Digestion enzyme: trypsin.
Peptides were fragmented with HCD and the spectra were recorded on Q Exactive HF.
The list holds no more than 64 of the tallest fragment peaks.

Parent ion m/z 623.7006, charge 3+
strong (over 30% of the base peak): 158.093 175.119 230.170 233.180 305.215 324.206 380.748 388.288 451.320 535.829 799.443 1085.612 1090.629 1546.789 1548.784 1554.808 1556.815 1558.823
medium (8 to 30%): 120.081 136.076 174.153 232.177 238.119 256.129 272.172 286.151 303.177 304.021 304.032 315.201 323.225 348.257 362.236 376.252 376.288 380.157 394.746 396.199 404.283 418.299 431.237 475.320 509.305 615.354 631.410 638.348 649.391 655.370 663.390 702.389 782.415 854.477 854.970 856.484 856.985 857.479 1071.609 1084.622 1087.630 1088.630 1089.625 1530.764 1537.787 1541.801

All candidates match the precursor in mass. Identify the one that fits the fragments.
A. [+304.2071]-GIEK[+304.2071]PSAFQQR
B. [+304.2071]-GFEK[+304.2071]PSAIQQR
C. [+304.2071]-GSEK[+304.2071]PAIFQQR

B, [+304.2071]-GFEK[+304.2071]PSAIQQR.

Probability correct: 0.99
Annotation: 120.081 (imm. F) | 158.093 (y1-NH3) | 175.119 (y1) | 238.119 (int PSA-H2O) | 256.129 (int PSA) | 286.151 (y2-NH3) | 303.177 (y2) | 305.215 (whole tag) | 362.236 (b1) | 431.237 (y3) | 509.305 (b2) | 535.829 (b4^2) | 615.354 (y5) | 638.348 (b3) | 663.390 (b7^2) | 702.389 (y6) | 782.415 (y7-NH3) | 799.443 (y7)